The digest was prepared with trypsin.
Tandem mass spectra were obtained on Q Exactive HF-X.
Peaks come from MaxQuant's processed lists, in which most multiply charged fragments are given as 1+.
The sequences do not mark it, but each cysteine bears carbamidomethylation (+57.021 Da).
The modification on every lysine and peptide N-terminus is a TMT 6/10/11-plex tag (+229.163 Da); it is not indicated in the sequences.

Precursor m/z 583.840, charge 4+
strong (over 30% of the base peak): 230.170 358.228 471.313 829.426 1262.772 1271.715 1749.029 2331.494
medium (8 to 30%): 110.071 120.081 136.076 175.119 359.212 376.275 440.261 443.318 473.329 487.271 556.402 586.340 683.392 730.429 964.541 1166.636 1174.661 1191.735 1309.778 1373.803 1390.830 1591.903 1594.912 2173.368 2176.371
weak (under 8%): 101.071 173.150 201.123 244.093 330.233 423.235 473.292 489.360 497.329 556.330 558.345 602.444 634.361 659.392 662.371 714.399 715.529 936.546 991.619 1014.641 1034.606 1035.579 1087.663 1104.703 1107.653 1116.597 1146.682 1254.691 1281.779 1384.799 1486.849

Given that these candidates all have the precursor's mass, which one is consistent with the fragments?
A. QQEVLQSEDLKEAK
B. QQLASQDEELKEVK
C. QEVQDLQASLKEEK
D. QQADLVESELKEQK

C, i.e. QEVQDLQASLKEEK.

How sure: 99%
Fragment assignments:
* 376.275 = y1
* 634.361 = y3
* 991.619 = y4
* 1104.703 = y5
* 1191.735 = y6
* 1262.772 = y7
* 1390.830 = y8
* 358.228 = b1
* 487.271 = b2
* 586.340 = b3
* 714.399 = b4
* 829.426 = b5
* 1373.803 = y8-NH3
* 330.233 = a1
* 558.345 = a3
* 101.071 = imm. Q
* 230.170 = cleaved tag